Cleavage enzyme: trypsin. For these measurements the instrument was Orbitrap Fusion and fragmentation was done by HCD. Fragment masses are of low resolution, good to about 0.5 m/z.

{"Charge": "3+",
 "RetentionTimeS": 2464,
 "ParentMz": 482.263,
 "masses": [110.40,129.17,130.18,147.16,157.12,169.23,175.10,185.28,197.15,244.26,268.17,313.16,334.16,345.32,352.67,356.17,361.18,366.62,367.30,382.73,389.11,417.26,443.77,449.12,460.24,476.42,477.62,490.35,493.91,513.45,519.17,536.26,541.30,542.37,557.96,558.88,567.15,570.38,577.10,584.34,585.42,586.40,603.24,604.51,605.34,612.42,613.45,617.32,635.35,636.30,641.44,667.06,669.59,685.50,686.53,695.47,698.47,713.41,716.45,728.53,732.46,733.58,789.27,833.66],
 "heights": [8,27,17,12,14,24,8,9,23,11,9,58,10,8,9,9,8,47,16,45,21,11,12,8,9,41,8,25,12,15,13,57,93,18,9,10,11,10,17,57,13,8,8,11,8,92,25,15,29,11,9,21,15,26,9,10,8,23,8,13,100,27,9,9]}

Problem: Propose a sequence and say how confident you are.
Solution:
#1 RGVPMATPVFNGAK - 0.99

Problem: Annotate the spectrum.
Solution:
mz,ion
147.16,y1
157.12,b3++
197.15,b2-NH3
313.16,b3
366.62,y7++
389.11,y4
417.26,y8++
476.42,parent-H2O+++
536.26,y5
541.30,b5
542.37,b5 M+1
567.15,y11++
584.34,a6
612.42,b6
613.45,b6 M+1
617.32,y6-H2O
635.35,y6
636.30,y6 M+1
713.41,b7
732.46,y7
733.58,y7 M+1

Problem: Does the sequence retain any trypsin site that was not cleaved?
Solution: No cut occurred after R1, so the count is 1.

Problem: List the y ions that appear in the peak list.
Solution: y1, y4, y5, y6, y7, y8 and y11.